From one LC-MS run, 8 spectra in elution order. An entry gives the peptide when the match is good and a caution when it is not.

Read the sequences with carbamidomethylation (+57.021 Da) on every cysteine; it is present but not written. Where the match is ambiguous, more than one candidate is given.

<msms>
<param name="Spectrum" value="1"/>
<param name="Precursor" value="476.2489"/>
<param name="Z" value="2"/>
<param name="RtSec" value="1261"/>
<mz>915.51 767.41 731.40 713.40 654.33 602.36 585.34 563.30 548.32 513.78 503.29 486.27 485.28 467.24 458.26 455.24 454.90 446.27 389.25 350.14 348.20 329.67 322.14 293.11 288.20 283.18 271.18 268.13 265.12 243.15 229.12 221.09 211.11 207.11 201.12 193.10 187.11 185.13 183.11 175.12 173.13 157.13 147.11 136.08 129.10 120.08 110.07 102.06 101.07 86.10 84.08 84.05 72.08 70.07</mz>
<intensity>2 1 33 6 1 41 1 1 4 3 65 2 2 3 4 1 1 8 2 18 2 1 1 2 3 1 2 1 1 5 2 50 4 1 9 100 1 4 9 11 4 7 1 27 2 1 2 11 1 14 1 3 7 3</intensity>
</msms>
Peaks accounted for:
y1 +R: 175.12
y2 +I: 288.20
y3 +T: 389.25
y4 +G: 446.27
y5 +G: 503.29
y6 +V: 602.36
y7 +E: 731.40
b2 +GY: 221.09
b3 +E: 350.14
y2-NH3: 271.18
y5-H2O: 485.28
y5-NH3: 486.27
y5-H2O++: 243.15
y6-NH3: 585.34
y7-H2O: 713.40
a2: 193.10
a3: 322.14
precursor-H2O++: 467.24
EV-CO internal: 201.12
EV-H2O internal: 211.11
EV internal: 229.12
YE-CO internal: 265.12
YE internal: 293.11
Imm-V: 72.08
Imm-E-H2O: 84.05
Imm-L/I: 86.10
Imm-E: 102.06
Imm-Y: 136.08
Candidates:
* GYEVGGTIR | very high, 99%
PTMs: none
Formula: C41H66N12O14
Neutral mass: 950.483 Da

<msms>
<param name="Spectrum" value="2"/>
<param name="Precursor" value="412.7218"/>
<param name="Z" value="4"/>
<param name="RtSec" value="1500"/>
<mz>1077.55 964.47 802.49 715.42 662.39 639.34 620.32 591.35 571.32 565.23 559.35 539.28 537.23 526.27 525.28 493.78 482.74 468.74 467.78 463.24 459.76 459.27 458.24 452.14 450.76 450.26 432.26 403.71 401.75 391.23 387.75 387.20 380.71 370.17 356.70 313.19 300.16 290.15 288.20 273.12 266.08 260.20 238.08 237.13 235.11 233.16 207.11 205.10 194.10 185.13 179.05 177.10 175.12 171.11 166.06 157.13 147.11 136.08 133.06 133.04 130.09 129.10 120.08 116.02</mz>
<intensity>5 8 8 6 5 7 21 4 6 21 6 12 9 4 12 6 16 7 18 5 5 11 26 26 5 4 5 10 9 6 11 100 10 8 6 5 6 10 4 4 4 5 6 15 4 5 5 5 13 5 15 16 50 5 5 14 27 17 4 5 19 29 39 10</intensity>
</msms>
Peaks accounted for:
y1 +K: 147.11
y2 +L: 260.20
b8: 964.47
b8++: 482.74
b9 +L: 1077.55
b9++: 539.28
y1-H2O: 129.10
y1-NH3: 130.09
Candidates:
* ELMEKSM(ox)VLDVPLK | low, 60%
* ELM(ox)EKSMVLDVPLK | very low, 30%
Neutral mass: 1646.858 Da

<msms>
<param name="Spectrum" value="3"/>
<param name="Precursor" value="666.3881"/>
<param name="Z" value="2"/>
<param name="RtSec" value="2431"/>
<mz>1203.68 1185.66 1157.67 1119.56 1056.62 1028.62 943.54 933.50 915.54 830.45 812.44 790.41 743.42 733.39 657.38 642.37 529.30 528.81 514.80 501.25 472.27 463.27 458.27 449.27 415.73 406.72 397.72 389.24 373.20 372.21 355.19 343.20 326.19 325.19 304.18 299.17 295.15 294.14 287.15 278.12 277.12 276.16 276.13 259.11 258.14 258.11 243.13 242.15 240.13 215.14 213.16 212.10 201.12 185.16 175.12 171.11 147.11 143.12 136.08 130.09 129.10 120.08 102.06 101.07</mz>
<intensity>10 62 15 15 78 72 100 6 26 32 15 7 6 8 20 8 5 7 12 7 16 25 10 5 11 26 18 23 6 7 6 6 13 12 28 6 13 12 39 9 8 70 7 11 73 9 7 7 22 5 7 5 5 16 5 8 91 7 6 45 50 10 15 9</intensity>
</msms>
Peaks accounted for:
y1 +K: 147.11
y2 +E: 276.16
y3 +I: 389.24
y9++: 514.80
b2 +FR: 304.18
b5 +PQL: 642.37
b6 +T: 743.42
b7 +S: 830.45
b7++: 415.73
b8 +L: 943.54
b8++: 472.27
b9 +I: 1056.62
b9++: 528.81
b10 +E: 1185.66
y1-H2O: 129.10
y1-NH3: 130.09
y2-H2O: 258.14
b2-NH3: 287.15
b7-H2O: 812.44
b7-H2O++: 406.72
b8-H2O++: 463.27
a8: 915.54
a9: 1028.62
a10: 1157.67
precursor-H2O++: 657.38
SL internal: 201.12
LT internal: 215.14
QL internal: 242.15
IE internal: 243.13
QLT-H2O internal: 325.19
QLT internal: 343.20
Imm-Q: 101.07
Imm-E: 102.06
Imm-F: 120.08
Candidates:
* FRPQLTSLIEK | very high, 99%
PTMs: none
Formula: C61H102N16O17
Neutral mass: 1330.762 Da

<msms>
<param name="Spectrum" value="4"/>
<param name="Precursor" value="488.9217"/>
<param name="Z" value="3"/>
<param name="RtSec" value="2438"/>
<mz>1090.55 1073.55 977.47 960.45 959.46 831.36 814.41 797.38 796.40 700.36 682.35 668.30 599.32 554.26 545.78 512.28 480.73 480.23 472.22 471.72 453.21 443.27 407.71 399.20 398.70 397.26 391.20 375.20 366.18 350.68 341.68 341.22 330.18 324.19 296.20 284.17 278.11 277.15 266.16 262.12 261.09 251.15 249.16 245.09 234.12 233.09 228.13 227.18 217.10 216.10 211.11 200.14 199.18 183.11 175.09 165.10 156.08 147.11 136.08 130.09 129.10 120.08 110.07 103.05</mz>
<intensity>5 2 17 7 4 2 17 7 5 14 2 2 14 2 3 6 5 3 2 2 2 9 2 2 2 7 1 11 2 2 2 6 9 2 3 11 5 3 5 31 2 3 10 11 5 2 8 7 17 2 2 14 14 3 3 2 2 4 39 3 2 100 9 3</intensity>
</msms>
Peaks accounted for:
y1 +K: 147.11
y2 +H: 284.17
y3 +L: 397.26
y4 +D: 512.28
y5 +S: 599.32
y6 +T: 700.36
y6++: 350.68
y7 +N: 814.41
y7++: 407.71
y8 +Y: 977.47
y9 +L: 1090.55
y9++: 545.78
b2 +FN: 262.12
b3 +L: 375.20
y1-H2O: 129.10
y1-NH3: 130.09
y2-H2O: 266.16
y6-H2O: 682.35
y6-H2O++: 341.68
y7-H2O: 796.40
y7-NH3: 797.38
y7-H2O++: 398.70
y8-H2O: 959.46
y8-NH3: 960.45
y8-H2O++: 480.23
y8-NH3++: 480.73
b2-NH3: 245.09
a2: 234.12
LL-CO internal: 199.18
NL-CO internal: 200.14
NT internal: 216.10
LL internal: 227.18
NL internal: 228.13
LY-CO internal: 249.16
LH internal: 251.15
LY internal: 277.15
YN internal: 278.11
NLL internal: 341.22
DLH internal: 366.18
LYN internal: 391.20
SDLH internal: 453.21
Imm-H: 110.07
Imm-F: 120.08
Imm-Y: 136.08
Candidates:
* FNLLYNTSDLHK | very high, 99%
PTMs: none
Formula: C67H101N17O20
Neutral mass: 1463.743 Da

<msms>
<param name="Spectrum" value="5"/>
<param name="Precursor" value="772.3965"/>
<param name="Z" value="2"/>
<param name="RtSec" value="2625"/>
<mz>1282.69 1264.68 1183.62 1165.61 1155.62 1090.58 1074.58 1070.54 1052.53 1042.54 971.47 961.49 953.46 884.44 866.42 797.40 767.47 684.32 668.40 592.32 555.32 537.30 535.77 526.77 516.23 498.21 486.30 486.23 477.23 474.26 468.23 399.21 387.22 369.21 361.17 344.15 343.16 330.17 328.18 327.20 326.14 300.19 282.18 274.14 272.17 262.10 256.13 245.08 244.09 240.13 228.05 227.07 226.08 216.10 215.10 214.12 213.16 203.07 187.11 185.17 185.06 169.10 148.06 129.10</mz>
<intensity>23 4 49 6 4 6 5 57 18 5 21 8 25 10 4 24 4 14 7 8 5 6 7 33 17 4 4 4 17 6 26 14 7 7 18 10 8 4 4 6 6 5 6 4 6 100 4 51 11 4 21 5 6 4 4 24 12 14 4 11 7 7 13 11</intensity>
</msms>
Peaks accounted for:
y1 +E: 148.06
y2 +N: 262.10
y3 +V: 361.17
y4 +L: 474.26
b4: 516.23
b6 +PA: 684.32
b7 +L: 797.40
b7++: 399.21
b8 +S: 884.44
b9 +S: 971.47
b10 +V: 1070.54
b10++: 535.77
b11 +L: 1183.62
b11++: 592.32
b12 +V: 1282.69
y2-H2O: 244.09
y2-NH3: 245.08
y3-H2O: 343.16
y3-NH3: 344.15
y5-H2O: 555.32
b2-H2O: 240.13
b4-H2O: 498.21
b8-H2O: 866.42
b9-H2O: 953.46
b9-H2O++: 477.23
b10-H2O: 1052.53
b10-H2O++: 526.77
b11-H2O: 1165.61
b12-H2O: 1264.68
a10: 1042.54
a11: 1155.62
PA internal: 169.10
VL-CO internal: 185.17
SV internal: 187.11
VL internal: 213.16
VN internal: 214.12
SSV-H2O internal: 256.13
SSV internal: 274.14
PAL internal: 282.18
SVL internal: 300.19
LVN internal: 327.20
PALS internal: 369.21
LSSV internal: 387.22
Candidates:
* KEEEPALSSVLVNE | very high, 99%
PTMs: none
Formula: C66H110N16O26
Neutral mass: 1542.778 Da

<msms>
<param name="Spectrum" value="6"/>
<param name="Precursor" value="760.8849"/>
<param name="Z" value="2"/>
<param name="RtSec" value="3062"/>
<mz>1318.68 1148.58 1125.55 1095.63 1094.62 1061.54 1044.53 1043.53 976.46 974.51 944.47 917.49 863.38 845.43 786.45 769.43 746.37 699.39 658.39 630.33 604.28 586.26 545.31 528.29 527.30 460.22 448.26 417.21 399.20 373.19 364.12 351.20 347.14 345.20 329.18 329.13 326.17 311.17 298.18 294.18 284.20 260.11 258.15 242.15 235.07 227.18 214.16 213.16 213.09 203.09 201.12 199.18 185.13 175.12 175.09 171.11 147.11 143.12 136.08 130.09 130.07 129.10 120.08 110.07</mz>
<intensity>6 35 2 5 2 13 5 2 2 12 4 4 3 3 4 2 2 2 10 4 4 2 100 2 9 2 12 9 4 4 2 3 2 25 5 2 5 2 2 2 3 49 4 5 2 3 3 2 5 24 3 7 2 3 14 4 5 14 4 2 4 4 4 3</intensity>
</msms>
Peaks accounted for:
y1 +K: 147.11
y2 +F: 294.18
y3 +G: 351.20
y4 +P: 448.26
y5 +P: 545.31
y6 +L: 658.39
y7 +Q: 786.45
y8 +M: 917.49
y9 +G: 974.51
y10 +S: 1061.54
y11 +S: 1148.58
y13 +GI: 1318.68
b2 +MA: 203.09
b3 +G: 260.11
b4 +I: 373.19
b5 +S: 460.22
b7 +SG: 604.28
b9 +MQ: 863.38
b10 +L: 976.46
y1-H2O: 129.10
y1-NH3: 130.09
y10-H2O: 1043.53
b7-H2O: 586.26
a2: 175.09
a4: 345.20
GI-CO internal: 143.12
GI internal: 171.11
IS internal: 201.12
QL-CO internal: 214.16
QL internal: 242.15
GIS internal: 258.15
AGIS internal: 329.18
PPGF internal: 399.20
Imm-F: 120.08
Candidates:
* MAGISSGMQLPPGFK | very high, 99%
PTMs: none
Formula: C67H109N17O19S2
Neutral mass: 1519.755 Da

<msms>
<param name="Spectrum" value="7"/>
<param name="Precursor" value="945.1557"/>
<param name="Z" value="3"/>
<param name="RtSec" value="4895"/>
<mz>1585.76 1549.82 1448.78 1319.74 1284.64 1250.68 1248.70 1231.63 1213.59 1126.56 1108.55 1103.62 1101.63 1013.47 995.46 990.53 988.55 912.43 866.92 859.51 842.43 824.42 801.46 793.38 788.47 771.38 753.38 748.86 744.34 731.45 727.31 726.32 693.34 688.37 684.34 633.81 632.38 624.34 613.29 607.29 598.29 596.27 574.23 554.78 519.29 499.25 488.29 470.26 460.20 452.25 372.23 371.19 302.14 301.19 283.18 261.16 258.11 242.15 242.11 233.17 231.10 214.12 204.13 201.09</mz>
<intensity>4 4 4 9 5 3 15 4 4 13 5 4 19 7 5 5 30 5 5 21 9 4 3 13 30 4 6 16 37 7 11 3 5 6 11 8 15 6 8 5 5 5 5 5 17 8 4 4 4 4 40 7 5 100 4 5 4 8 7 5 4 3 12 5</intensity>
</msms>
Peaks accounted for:
y2 +GK: 204.13
y3 +P: 301.19
y4 +A: 372.23
y5 +F: 519.29
y6 +L: 632.38
y7 +V: 731.45
y8 +G: 788.47
y9 +A: 859.51
y10 +E: 988.55
y11 +I: 1101.63
y12 +F: 1248.70
y13 +A: 1319.74
y14 +E: 1448.78
y15 +T: 1549.82
b3 +AVA: 242.15
b4 +E: 371.19
b6 +GA: 499.25
b7 +N: 613.29
b8 +M: 744.34
b10 +PA: 912.43
b11 +T: 1013.47
b12 +I: 1126.56
b13 +S: 1213.59
b17: 1585.76
y3-H2O: 283.18
b7-NH3: 596.27
b8-H2O: 726.32
b8-NH3: 727.31
b11-H2O: 995.46
b12-H2O: 1108.55
AE internal: 201.09
TE internal: 231.10
FI-CO internal: 233.17
AEG internal: 258.11
FI internal: 261.16
ATE internal: 302.14
PATIS internal: 470.26
Candidates:
* AVAEGANMPATISATEAFIEAGVLFAPGK | very high, 99%
PTMs: none
Formula: C127H201N31O40S
Neutral mass: 2832.445 Da

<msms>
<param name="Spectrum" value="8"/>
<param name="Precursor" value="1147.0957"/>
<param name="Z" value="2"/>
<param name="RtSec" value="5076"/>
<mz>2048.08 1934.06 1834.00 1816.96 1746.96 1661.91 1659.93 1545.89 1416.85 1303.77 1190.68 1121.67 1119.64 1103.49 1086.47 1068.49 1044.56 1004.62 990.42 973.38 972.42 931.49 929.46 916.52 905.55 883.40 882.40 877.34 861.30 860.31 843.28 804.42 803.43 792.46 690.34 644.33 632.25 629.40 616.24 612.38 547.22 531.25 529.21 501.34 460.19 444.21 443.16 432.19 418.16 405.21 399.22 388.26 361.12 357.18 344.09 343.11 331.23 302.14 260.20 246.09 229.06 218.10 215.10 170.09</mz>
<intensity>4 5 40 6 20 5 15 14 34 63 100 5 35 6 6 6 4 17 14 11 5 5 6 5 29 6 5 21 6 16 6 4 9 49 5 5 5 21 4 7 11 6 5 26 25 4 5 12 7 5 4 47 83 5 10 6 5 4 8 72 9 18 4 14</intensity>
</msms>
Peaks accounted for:
y2 +LK: 260.20
y3 +A: 331.23
y4 +G: 388.26
y5 +I: 501.34
y6 +Q: 629.40
y7 +Y: 792.46
y8 +I: 905.55
y9 +V: 1004.62
y10 +D: 1119.64
y11 +A: 1190.68
y12 +I: 1303.77
y13 +L: 1416.85
y14 +E: 1545.89
y15 +N: 1659.93
y16 +S: 1746.96
y17 +S: 1834.00
b2 +NM: 246.09
b3 +D: 361.12
b4 +V: 460.19
b5 +S: 547.22
b8 +SNE: 877.34
b9 +L: 990.42
y6-NH3: 612.38
y17-NH3: 1816.96
b2-NH3: 229.06
b3-H2O: 343.11
b3-NH3: 344.09
b4-NH3: 443.16
b5-H2O: 529.21
b6-H2O: 616.24
b8-NH3: 860.31
b9-H2O: 972.42
b10-NH3: 1086.47
a2: 218.10
a4: 432.19
DV internal: 215.10
DVS internal: 302.14
NEL internal: 357.18
IADV internal: 399.22
IYQ internal: 405.21
SSNE internal: 418.16
SNEL internal: 444.21
Candidates:
* NMDVSSNELIADVIYQIGALK | very high, 99%
PTMs: none
Formula: C100H165N25O34S
Neutral mass: 2292.177 Da

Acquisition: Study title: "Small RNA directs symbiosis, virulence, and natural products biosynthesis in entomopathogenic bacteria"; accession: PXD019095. The sample analysed here came from Photorhabdus laumondii. The study examines how the Hfq-dependent small RNA ArcZ controls specialized metabolite production in entomopathogenic bacteria by base-pairing with the mRNA of the repressor HexA. Label-free proteomics of bacterial cell pellets was used alongside transcriptomics to describe the regulon. The proteins underwent trypsin digestion. Acquisition instrument: Q Exactive.